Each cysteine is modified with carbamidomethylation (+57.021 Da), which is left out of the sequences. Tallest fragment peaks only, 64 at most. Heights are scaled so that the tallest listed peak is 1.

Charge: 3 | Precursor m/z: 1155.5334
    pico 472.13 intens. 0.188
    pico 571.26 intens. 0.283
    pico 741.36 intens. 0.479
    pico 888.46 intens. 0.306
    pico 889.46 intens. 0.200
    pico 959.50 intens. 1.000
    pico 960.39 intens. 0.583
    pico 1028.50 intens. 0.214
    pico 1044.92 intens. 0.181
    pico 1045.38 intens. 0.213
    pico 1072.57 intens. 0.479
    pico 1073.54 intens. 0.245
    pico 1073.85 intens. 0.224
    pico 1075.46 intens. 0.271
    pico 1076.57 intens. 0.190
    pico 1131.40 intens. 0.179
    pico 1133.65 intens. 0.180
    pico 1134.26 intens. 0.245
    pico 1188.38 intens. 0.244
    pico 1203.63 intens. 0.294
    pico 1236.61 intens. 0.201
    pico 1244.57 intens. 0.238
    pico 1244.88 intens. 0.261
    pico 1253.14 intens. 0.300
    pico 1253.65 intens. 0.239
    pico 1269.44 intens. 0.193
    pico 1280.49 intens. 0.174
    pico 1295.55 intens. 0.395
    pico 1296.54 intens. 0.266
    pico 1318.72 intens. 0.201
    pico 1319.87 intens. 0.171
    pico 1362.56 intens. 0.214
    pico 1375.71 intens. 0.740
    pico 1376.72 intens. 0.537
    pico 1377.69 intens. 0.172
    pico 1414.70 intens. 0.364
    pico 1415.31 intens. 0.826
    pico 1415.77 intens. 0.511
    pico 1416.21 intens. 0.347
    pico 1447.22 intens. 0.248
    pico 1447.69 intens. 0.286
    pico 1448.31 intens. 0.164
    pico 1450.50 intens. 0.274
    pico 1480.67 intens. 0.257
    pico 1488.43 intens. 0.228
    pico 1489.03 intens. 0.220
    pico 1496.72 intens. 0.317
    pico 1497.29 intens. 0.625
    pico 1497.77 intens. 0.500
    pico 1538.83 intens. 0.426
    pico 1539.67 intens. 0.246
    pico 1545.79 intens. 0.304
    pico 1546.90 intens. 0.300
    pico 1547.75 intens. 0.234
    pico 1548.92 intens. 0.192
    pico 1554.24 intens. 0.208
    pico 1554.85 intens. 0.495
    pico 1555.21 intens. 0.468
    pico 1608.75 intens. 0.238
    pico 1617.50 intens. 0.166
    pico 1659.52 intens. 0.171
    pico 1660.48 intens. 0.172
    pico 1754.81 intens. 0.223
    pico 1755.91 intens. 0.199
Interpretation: VLDKNEDNFGYNAQ(deam)TSEYGDMIAM(ox)GIVDPLK
How sure: long shot
Alternatives: VLDKNEDN(deam)FGYNAQTSEYGDMIAM(ox)GIVDPLK (long shot); VLDKNEDNFGYN(deam)AQTSEYGDMIAM(ox)GIVDPLK (long shot); VLDKN(deam)EDNFGYNAQTSEYGDMIAM(ox)GIVDPLK (long shot)
The site of the modification is ambiguous.
Observed mass: 3463.578 Da
Peak annotations for the first candidate: 472.13 -> y4, 571.26 -> y5, 741.36 -> y7, 888.46 -> y8, 959.50 -> y9, 1072.57 -> y10, 1203.63 -> y11, 1318.72 -> y12, 1375.71 -> y13, 1538.83 -> y14, 1754.81 -> y16, 1028.50 -> y19^2, 1269.44 -> y23^2, 1075.46 -> b9, 1295.55 -> b11, 1480.67 -> b13, 1045.38 -> b18^2, 1073.85 -> b19^2, 1131.40 -> b20^2, 1253.65 -> b22^2, 1362.56 -> b24^2, 1447.69 -> b26^2, 1497.29 -> b27^2, 1554.85 -> b28^2, 1244.57 -> b22-H2O^2, 1545.79 -> b28-H2O^2, 1280.49 -> b23-NH3^2 or b23-H2O^2, 889.46 -> y8 iso1, 960.39 -> y9 iso1, 1073.54 -> y10 iso1, 1076.57 -> b9 iso1, 1296.54 -> b11 iso1, 1319.87 -> y12 iso1, 1376.72 -> y13 iso1, 1539.67 -> y14 iso1, 1755.91 -> y16 iso1

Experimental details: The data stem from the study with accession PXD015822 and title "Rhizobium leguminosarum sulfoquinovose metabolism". Source organism: Rhizobium cf. leguminosarum. Recorded for this sample: material: whole cell lysate; treatment: sulfoquinovose. Protease for the digest: trypsin. The peptide ions were fragmented by CID; the mass spectrometer was LTQ Orbitrap Elite. Fragments were measured at unit resolution, so match them within 0.5 m/z.